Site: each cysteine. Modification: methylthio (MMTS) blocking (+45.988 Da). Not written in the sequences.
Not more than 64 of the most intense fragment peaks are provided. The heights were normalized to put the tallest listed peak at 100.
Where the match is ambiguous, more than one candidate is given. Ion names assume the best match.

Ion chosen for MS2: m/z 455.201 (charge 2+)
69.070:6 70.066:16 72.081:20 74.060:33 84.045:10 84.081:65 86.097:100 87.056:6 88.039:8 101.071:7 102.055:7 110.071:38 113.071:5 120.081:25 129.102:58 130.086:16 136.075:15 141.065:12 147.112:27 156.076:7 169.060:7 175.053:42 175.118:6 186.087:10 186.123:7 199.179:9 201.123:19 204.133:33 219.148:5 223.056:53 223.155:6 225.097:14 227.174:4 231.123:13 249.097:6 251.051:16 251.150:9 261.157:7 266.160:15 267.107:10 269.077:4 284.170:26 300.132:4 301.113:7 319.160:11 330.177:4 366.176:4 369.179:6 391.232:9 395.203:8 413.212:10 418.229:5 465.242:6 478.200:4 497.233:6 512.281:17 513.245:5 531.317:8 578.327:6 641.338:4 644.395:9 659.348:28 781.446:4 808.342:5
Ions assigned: y1 147.112 | y2 284.170 | y3 413.212 | y4 512.281 | y5 659.348 | y5 2+ 330.177 | y6 808.342 | b2 251.051 | y1-H2O 129.102 | y1-NH3 130.086 | y2-H2O 266.160 | y3-H2O 395.203 | y5-H2O 641.338 | a1 74.060 | a2 223.056 | int(VEH) 366.176 | int(FVEH) 513.245 | immonium V 72.081 | immonium E-H2O 84.045 | immonium K-NH3 84.081 | immonium E 102.055 | immonium H 110.071 | immonium F 120.081
Peptide: TCFVEHK
Match probability: 99%
Calculated mass: 908.3884 Da; Species: Saccharomyces cerevisiae; Precursor neutral mass: 908.387 Da; Order not fixed by the main ion series: none

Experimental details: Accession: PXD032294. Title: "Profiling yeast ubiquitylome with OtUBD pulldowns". Organism of origin: Saccharomyces cerevisiae. Experimental condition: material: whole cell lysate, affinity pulldown eluate; medium: YPD; time: mid-exponential phase. For digestion, trypsin was used. Data were collected on Q Exactive.